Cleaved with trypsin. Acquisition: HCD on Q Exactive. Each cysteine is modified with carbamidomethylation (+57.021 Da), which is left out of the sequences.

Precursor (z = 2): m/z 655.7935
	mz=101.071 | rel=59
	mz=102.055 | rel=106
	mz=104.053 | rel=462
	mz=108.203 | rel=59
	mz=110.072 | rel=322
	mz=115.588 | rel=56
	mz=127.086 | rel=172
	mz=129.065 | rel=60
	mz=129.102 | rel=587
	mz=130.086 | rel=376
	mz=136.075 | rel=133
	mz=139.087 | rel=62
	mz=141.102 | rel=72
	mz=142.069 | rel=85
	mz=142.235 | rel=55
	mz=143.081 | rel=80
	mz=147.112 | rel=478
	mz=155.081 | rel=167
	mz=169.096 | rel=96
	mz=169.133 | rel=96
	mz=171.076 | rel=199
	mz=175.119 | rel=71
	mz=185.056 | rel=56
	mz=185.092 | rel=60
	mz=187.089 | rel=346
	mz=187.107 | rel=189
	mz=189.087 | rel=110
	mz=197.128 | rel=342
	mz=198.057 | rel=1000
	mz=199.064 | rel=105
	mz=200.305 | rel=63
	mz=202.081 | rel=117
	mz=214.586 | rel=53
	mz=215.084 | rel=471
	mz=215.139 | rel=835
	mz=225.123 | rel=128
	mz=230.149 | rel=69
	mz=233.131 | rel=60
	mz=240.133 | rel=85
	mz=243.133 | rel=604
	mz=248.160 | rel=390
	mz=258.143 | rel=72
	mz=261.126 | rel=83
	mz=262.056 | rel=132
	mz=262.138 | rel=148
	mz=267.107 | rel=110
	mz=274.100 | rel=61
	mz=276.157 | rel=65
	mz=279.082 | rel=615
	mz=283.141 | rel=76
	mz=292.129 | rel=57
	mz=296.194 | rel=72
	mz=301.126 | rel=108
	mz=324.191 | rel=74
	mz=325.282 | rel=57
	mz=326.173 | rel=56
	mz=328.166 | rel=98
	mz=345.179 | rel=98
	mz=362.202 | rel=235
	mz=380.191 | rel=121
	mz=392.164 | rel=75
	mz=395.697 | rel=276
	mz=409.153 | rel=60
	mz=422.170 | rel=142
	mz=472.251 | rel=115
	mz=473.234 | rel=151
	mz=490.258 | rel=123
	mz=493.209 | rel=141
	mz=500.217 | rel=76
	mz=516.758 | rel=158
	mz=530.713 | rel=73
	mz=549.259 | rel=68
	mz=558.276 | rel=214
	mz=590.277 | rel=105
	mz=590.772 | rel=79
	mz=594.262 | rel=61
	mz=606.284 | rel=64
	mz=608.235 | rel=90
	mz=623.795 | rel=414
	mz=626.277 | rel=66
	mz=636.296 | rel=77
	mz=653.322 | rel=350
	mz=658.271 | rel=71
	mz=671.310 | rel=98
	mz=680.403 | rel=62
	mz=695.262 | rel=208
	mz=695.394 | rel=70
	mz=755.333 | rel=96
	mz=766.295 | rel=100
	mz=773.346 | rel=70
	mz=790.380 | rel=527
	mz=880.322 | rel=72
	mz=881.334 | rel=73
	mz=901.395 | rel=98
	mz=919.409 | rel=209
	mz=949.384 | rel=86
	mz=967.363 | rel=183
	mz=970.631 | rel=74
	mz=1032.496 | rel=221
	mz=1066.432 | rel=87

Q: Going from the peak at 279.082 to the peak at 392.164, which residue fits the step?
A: The step is 113.082; leucine or isoleucine (L/I) has residue mass 113.084 and matches it.

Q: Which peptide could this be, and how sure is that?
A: MM(ox)LEHYQNTK
Confidence: 95%

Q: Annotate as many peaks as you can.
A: 147.112 (y1), 248.160 (y2), 362.202 (y3), 490.258 (y4), 653.322 (y5), 790.380 (y6), 395.697 (y6++), 919.409 (y7), 1032.496 (y8), 516.758 (y8++), 590.277 (y9++), 279.082 (b2), 392.164 (b3), 658.271 (b5), 949.384 (b7), 129.102 (y1-H2O), 130.086 (y1-NH3), 230.149 (y2-H2O), 345.179 (y3-NH3), 472.251 (y4-H2O), 473.234 (y4-NH3), 636.296 (y5-NH3), 773.346 (y6-NH3), 901.395 (y7-H2O), 558.276 (y9-CH4SO++), 215.084 (b2-CH4SO), 328.166 (b3-CH4SO), 623.795 (p-CH4SO++), 380.191 (int LEH), 101.071 (imm Q), 102.055 (imm E), 104.053 (imm M), 110.072 (imm H), 136.075 (imm Y)

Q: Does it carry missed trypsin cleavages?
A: The peptide contains none.